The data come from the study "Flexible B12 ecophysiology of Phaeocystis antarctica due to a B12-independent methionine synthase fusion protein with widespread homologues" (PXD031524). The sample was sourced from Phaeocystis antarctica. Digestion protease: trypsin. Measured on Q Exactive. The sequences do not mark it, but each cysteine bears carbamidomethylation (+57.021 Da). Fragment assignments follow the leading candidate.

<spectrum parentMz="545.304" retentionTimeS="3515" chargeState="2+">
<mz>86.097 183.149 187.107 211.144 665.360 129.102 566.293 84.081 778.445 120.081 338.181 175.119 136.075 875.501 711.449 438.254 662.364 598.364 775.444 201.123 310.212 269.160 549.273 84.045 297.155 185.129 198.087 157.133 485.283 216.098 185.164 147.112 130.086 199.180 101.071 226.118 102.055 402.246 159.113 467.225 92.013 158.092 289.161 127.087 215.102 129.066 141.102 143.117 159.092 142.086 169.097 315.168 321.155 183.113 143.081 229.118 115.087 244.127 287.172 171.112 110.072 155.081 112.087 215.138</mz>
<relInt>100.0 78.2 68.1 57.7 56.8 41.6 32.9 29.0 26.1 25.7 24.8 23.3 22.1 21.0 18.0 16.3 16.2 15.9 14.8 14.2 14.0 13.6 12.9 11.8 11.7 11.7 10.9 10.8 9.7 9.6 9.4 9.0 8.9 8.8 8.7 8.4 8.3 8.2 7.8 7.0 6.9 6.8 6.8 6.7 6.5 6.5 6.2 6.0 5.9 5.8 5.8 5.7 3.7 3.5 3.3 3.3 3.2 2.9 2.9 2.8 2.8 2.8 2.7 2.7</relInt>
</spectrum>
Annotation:
175.119: y1
338.181: y2
467.225: y3
566.293: y4
665.360: y5
778.445: y6
875.501: y7
438.254: y7^2+
215.102: b2
158.092: y1-NH3
321.155: y2-NH3
187.107: a2
183.149: int PL-CO
201.123: int VE-CO
211.144: int PL
229.118: int VE
310.212: int VPL
84.045: immonium E-H2O
86.097: immonium L/I
102.055: immonium E
112.087: immonium R-NH3
136.075: immonium Y
Best hit: DVPLVVEYR
Match probability: 0.90
Molecular formula: C50H80N12O15
Theoretical neutral mass: 1088.5866 Da
Intensity explained: 60%
Backbone bonds with an ion: 7 of 8
Observed mass: 1088.593 Da
Order not fixed by the main ion series: D1-V2